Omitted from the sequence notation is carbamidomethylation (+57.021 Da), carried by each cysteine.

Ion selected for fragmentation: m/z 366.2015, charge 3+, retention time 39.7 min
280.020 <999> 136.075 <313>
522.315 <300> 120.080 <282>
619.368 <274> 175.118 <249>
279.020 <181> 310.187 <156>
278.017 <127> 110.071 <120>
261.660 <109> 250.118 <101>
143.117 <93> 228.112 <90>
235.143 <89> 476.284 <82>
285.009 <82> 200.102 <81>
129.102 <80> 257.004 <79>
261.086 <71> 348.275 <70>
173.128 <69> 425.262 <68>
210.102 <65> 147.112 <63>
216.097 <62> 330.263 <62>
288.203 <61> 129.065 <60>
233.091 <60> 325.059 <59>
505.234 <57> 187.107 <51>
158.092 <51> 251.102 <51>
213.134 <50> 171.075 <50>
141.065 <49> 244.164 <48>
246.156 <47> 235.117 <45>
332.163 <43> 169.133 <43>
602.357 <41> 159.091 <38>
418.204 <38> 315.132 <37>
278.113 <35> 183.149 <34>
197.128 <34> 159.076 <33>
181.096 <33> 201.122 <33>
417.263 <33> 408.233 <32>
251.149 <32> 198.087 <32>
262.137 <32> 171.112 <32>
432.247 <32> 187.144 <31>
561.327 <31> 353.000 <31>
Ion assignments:
- y1 +R, 175.12
- y2 +L, 288.20
- y3 +H, 425.26
- y3^2, 213.13
- y4 +P, 522.32
- y4^2, 261.66
- y5 +P, 619.37
- y5^2, 310.19
- b2 +TN, 216.10
- y1-17, 158.09
- y3-17, 408.23
- b2-18, 198.09
- imm. H, 110.07
- imm. Y, 136.08
Candidate: TNYVPPHLR, probability 0.99
PTMs: none
Chemical formula: C50H77N15O13
Error: +0.1 ppm
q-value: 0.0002
Species: Arabidopsis thaliana
Observed mass: 1095.583 Da
Order not shown by the fragments: T1-N2, Y3-V4

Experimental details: Species sampled: Arabidopsis thaliana. The digesting enzyme was trypsin. Fragmentation: HCD; instrument: Orbitrap Fusion Lumos.